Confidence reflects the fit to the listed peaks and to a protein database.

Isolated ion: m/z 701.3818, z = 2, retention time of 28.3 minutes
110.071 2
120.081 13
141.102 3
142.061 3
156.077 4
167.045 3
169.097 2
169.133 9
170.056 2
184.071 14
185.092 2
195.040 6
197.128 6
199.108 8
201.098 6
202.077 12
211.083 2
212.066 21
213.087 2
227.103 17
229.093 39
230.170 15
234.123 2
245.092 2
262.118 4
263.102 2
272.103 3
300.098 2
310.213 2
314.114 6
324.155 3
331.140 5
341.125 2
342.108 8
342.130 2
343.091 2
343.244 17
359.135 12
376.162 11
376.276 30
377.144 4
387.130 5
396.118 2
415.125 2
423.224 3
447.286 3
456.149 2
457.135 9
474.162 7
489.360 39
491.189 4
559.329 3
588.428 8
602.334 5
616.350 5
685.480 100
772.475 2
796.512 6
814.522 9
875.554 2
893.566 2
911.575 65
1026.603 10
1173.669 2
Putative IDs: {"NNFDPEPVLK[TMT6plex]": 0.99}
Mods: a TMT 6/10/11-plex tag on K10
Chemical formula: C61[13C]4H101N14[15N]O19
Calculated mass: 1400.7503 Da
Error: -0.9 ppm
Share of listed intensity explained: 78%
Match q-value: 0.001
Measured neutral mass: 1400.749 Da
Assignments:
110.071 2 none
120.081 13 Imm-F
141.102 3 none
142.061 3 none
156.077 4 none
167.045 3 none
169.097 2 none
169.133 9 internal-PV-CO
170.056 2 none
184.071 14 none
185.092 2 internal-DP-CO
195.040 6 none
197.128 6 internal-PV
199.108 8 internal-PE-CO
201.098 6 a2
202.077 12 none
211.083 2 b2-H2O
212.066 21 b2-NH3
213.087 2 internal-DP
227.103 17 internal-PE
229.093 39 b2
230.170 15 whole tag
234.123 2 internal-NF-CO
245.092 2 none
262.118 4 internal-NF
263.102 2 internal-FD
272.103 3 none
300.098 2 none
310.213 2 internal-PVL
314.114 6 none
324.155 3 internal-PEP
331.140 5 none
341.125 2 none
342.108 8 none
342.130 2 internal-DPE
343.091 2 none
343.244 17 none
359.135 12 b3-NH3
376.162 11 b3
376.276 30 y1
377.144 4 internal-NFD
387.130 5 none
396.118 2 none
415.125 2 none
423.224 3 internal-PEPV
447.286 3 y6-H2O 2+
456.149 2 none
457.135 9 none
474.162 7 b4-NH3
489.360 39 y2
491.189 4 b4
559.329 3 none
588.428 8 y3
602.334 5 none
616.350 5 none
685.480 100 y4
772.475 2 none
796.512 6 y5-H2O
814.522 9 y5
875.554 2 none
893.566 2 y6-H2O
911.575 65 y6
1026.603 10 y7
1173.669 2 y8

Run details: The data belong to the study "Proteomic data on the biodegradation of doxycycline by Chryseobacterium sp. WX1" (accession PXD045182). Source species: Chryseobacterium sp. P567. enzyme=trypsin. Instrument: Orbitrap Exploris 480; fragmentation: HCD.